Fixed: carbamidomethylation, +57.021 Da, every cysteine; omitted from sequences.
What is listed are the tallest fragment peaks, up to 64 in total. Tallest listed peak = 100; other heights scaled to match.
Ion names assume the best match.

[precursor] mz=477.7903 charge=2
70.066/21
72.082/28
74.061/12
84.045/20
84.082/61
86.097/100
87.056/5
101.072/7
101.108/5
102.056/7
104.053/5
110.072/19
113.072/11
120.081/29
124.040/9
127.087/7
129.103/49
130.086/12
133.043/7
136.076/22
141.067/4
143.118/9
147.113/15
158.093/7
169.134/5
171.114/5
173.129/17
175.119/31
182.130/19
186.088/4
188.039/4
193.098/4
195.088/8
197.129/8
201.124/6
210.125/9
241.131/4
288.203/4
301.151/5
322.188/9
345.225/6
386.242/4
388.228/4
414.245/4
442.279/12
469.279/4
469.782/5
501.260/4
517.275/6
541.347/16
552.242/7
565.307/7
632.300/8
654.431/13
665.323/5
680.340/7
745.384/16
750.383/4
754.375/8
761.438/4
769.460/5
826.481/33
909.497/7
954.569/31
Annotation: y1 +R 175.119, y2 +I 288.203, y4 +GP 442.279, y5 +V 541.347, y6 +I 654.431, y7 +D 769.460, y8 +G 826.481, b3 +KGD 301.151, y1-NH3 158.093, a1 101.108, precursor-NH3^2 469.279, imm(P) 70.066, imm(V) 72.082, imm(K-NH3) 84.082, imm(L/I) 86.097
Sequences that fit:
- KGDIVGPIR: 99%
PTMs: none | Formula: C42H75N13O12 | Theoretical neutral mass: 953.5658 Da | Precursor error: +0.2 ppm | Cleavages seen: 7 of 8 | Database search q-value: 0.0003 | Residues the ladder does not order: G6-P7

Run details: The biological source of the sample is Enterobacter cloacae. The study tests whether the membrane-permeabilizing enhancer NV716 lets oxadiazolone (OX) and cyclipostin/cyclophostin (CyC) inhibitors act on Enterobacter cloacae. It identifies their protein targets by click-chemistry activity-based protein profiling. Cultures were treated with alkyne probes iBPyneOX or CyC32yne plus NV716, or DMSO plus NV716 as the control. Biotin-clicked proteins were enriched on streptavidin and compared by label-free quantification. Sample conditions: strain: ATCC 23355; material: cell lysate; extract: streptavidin enrichment of click-labelled proteins. Digest: trypsin. The spectra were recorded on Q Exactive Plus. Processing: isotope clusters collapsed and converted to charge 1; other peaks left as measured.